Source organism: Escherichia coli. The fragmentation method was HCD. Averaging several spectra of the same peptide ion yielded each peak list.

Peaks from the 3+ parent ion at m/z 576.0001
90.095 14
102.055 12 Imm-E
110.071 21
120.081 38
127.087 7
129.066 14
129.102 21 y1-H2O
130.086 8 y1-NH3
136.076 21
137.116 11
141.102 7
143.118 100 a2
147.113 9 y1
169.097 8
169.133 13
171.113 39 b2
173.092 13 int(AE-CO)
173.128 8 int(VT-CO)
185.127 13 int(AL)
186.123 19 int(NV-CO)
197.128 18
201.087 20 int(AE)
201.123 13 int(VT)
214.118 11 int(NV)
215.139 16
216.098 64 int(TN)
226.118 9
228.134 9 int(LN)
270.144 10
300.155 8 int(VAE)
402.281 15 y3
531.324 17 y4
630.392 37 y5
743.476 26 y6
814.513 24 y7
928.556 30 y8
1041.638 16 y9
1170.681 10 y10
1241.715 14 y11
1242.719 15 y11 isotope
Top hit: AVTNVAELNALVERVK (confidence 0.99)
Formula: C75H132N22O24; Calculated mass: 1724.9785 Da; Cleavages seen: 11 of 15; Taxon: Escherichia coli; Order not fixed by the main ion series: A1-V2, T3-V5, R14-V15